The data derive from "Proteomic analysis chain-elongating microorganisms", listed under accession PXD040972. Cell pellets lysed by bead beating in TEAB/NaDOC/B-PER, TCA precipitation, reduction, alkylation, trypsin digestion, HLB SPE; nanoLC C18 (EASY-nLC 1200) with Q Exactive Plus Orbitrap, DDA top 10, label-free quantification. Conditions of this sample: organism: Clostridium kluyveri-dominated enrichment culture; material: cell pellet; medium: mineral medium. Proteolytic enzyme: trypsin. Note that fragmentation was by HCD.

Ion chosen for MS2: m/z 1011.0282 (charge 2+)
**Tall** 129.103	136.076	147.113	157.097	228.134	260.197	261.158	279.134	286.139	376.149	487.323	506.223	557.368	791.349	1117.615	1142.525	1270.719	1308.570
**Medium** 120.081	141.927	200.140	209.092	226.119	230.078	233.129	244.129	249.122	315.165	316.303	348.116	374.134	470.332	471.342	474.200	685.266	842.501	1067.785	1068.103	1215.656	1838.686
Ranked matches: {"GVEFDKDLDSSDLINIIK": 0.90}
PTMs: none
Calculated monoisotopic mass: 2020.0365 Da
Precursor error: +2.7 ppm
Intensity explained: 39%
Bonds covered: 8 of 17
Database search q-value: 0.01
Observed mass: 2020.042 Da
Peak assignments: a2 (129.103), b2 (157.097), y1 (147.113), y4 (487.323), internal FDKD (506.223), y10 (1117.615), y2 (260.197), b12 (1308.570), b7 (791.349), b3 (286.139), imm. F (120.081)